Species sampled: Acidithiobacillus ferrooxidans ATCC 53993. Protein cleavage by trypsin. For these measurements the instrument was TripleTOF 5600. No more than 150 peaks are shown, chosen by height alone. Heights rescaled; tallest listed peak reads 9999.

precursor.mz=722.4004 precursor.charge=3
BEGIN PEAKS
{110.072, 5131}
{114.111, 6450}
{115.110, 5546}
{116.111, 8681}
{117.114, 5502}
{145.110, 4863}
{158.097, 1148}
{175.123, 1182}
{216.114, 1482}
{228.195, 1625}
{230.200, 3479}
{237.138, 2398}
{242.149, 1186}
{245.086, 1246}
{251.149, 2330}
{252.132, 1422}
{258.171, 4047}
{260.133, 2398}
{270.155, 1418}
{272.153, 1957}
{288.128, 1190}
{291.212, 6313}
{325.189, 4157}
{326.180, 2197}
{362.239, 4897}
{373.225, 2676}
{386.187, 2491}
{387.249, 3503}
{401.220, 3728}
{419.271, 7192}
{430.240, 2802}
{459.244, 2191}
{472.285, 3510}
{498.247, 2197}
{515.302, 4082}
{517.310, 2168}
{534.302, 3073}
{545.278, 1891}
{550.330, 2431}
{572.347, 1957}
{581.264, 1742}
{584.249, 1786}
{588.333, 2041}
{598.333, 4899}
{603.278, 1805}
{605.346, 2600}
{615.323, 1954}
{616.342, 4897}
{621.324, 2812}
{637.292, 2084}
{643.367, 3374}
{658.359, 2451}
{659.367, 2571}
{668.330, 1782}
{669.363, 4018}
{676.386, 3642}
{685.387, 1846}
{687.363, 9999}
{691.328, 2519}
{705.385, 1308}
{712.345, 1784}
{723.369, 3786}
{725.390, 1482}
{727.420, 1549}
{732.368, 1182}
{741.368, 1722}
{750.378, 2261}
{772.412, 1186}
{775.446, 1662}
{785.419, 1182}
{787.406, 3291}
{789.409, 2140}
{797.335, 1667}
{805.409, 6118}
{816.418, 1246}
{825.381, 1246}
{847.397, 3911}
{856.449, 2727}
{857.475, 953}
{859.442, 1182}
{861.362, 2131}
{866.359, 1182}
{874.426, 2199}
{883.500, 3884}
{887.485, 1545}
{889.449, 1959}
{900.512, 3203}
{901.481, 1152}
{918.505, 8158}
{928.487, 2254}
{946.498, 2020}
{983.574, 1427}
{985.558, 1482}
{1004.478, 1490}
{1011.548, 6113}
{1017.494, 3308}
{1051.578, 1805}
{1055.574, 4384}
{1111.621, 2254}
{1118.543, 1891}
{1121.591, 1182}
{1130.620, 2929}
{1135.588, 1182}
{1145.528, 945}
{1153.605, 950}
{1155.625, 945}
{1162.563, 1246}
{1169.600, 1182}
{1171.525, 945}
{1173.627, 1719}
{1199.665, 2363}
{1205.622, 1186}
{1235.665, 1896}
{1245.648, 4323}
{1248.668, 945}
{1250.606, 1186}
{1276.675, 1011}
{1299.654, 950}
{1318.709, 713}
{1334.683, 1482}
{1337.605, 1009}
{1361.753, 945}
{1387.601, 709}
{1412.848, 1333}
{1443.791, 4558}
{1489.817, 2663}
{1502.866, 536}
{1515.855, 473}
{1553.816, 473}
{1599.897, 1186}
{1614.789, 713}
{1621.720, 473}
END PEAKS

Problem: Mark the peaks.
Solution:
m/z 291.212: y1 +K(itraq4)
m/z 419.271: y3 +GA
m/z 534.302: y4 +D
m/z 605.346: y5 +A
m/z 676.386: y6 +A
m/z 805.409: y7 +E
m/z 918.505: y8 +L
m/z 1055.574: y9 +H
m/z 515.302: b3 +(itraq4)-LQE
m/z 616.342: b4 +T
m/z 883.500: b7 +APV
m/z 1011.548: b8 +Q
m/z 1489.817: b12
m/z 658.359: y6-H2O
m/z 787.406: y7-H2O
m/z 901.481: y8-NH3
m/z 598.333: b4-H2O
m/z 669.363: b5-H2O
m/z 772.412: b13-NH3++
m/z 230.200: a1
m/z 983.574: a8
m/z 325.189: int PVQ
m/z 110.072: imm(H)
m/z 145.110: tag ion
m/z 114.111: tag reporter
m/z 115.110: tag reporter
m/z 116.111: tag reporter
m/z 117.114: tag reporter

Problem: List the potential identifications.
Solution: (itraq4)-LQETAPVQVHLEAADGAK(itraq4) (confidence 0.99)

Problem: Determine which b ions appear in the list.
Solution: b3, b4, b7, b8 and b12.

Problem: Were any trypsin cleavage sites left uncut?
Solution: Missed sites: 0.